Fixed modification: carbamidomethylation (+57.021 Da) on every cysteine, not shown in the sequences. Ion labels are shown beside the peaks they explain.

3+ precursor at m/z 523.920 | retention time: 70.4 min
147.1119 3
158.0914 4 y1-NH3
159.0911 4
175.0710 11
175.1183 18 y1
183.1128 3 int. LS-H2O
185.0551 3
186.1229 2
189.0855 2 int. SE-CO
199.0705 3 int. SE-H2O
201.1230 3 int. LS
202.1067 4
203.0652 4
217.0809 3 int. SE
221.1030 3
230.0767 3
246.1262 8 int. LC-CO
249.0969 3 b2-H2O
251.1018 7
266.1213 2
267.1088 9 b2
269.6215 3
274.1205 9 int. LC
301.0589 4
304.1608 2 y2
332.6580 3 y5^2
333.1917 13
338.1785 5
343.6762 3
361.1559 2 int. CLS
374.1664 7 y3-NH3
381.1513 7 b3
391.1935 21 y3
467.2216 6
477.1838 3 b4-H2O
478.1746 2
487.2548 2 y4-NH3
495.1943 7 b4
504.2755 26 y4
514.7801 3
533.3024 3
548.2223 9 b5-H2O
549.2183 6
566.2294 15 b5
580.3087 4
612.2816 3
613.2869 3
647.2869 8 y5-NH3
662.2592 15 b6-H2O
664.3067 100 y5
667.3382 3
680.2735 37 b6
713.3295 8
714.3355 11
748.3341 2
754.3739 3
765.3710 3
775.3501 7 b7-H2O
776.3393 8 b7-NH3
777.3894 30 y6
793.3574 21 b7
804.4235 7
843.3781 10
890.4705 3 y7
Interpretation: EHNNANILCLSER
Probability correct: 0.70
Lower-ranked matches: EHNNANIICLSER (prob. 0.25)
Neutral mass: 1568.738 Da

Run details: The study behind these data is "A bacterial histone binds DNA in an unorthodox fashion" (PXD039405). Digest: trypsin. The spectra were recorded with HCD fragmentation.